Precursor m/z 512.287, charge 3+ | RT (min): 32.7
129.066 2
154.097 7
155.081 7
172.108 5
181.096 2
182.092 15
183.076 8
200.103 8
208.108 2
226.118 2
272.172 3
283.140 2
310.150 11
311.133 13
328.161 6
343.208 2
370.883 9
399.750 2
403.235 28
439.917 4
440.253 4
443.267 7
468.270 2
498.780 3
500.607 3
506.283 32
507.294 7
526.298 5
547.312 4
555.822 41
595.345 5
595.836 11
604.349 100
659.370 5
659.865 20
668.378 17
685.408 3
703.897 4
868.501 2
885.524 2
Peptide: QAQPPQSLSLGRPR
Estimated confidence: firm, 99%
Mods: none
Share of listed intensity explained: 89%
Bond coverage: 9 of 13
Organism: Homo sapiens
Order not shown by the fragments: S9-R12, P13-R14
Identified fragments: a2 (172.11), b2-H2O (182.09), b2-NH3 (183.08), b2 (200.10), internal-QP (226.12), y2 (272.17), b3-H2O (310.15), b3-NH3 (311.13), b3 (328.16), y6^2+ (343.21), y7^2+ (399.75), y11^3+ (403.24), y8^2+ (443.27), y4-NH3 (468.27), y9-NH3^2+ (498.78), p-H2O^3+ (506.28), y9^2+ (507.29), y10-NH3^2+ (547.31), y10^2+ (555.82), y11-H2O^2+ (595.35), y11-NH3^2+ (595.84), y11^2+ (604.35), y12-H2O^2+ (659.37), y12-NH3^2+ (659.87), y12^2+ (668.38), y6 (685.41), y13^2+ (703.90), y8-NH3 (868.50), y8 (885.52)

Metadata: Species of origin: Homo sapiens. Cleavage enzyme: trypsin. Fragmentation by HCD.